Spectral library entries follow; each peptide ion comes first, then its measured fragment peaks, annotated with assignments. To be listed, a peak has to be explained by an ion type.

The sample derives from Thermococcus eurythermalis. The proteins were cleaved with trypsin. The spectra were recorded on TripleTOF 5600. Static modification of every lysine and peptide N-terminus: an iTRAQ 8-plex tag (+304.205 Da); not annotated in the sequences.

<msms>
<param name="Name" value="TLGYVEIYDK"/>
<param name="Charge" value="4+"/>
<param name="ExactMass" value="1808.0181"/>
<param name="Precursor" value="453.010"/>
<mz_array>136.074 305.212 320.160 406.253 451.318 519.344 558.345 566.353 576.357 711.427 729.398 739.424 838.495 967.530</mz_array>
<intensity_array>100 10 5 16 31 9 9 15 37 11 7 21 7 6</intensity_array>
<ion>"imm. Y" "whole tag" "int. GYV" "b1" "y1" "b2" "b3-H2O" "y2" "b3" "a4" "y3" "b4" "b5" "b6"</ion>
</msms>
How sure: 0.99

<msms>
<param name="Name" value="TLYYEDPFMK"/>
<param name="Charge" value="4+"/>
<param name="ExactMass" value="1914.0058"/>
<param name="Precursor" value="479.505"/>
<mz_array>104.051 136.074 217.132 245.128 265.116 293.113 360.155 406.256 408.140 451.320 491.347 501.330 519.339 582.356 654.414 664.387 682.405 729.435 826.469 845.483 974.507 1089.529</mz_array>
<intensity_array>6 100 16 6 8 8 4 28 8 37 8 14 35 27 10 7 30 5 5 3 3 8</intensity_array>
<ion>"imm. M" "imm. Y" "int. PF-CO" "int. PF" "int. YE-CO" "int. YE" "int. DPF" "b1" "int. YED" "y1" "a2" "b2-H2O" "b2" "y2" "a3" "b3-H2O" "b3" "y3" "y4" "b4" "b5" "b6"</ion>
</msms>
How sure: 0.99